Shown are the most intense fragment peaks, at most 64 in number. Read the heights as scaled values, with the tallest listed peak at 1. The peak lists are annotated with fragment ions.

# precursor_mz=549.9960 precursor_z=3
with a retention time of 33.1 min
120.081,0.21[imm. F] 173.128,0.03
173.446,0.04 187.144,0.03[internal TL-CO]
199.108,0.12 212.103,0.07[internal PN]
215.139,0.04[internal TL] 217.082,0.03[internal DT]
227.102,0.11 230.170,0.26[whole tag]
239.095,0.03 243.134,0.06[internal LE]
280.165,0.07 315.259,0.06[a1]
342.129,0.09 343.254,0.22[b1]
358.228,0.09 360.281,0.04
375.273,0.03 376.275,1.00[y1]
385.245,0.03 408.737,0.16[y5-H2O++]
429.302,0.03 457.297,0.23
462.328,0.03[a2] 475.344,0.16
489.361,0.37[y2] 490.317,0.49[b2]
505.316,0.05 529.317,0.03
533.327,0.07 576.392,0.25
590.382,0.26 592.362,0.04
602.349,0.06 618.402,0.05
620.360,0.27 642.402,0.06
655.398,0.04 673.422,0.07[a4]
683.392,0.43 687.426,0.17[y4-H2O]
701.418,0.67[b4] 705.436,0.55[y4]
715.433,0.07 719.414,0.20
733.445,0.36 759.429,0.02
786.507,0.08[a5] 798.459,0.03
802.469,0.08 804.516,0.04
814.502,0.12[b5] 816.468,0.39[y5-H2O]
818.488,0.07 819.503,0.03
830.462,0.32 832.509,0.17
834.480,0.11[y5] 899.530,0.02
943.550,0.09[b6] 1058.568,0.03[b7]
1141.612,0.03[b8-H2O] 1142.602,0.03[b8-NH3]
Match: [TMT6plex]-IFPNLEDTLK[TMT6plex]
Probability: 99%
Next best: none close
Modified residues: a TMT 6/10/11-plex tag on the N-terminus and a TMT 6/10/11-plex tag on K10 | Error: +0.8 ppm | Bonds covered: 8 of 9 | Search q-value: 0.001 | Measured neutral mass: 1646.966 Da | Residues the ladder does not order: P3-N4

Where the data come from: The specimen is from Arabidopsis thaliana. The digesting enzyme was trypsin. Measured on Q Exactive (HCD).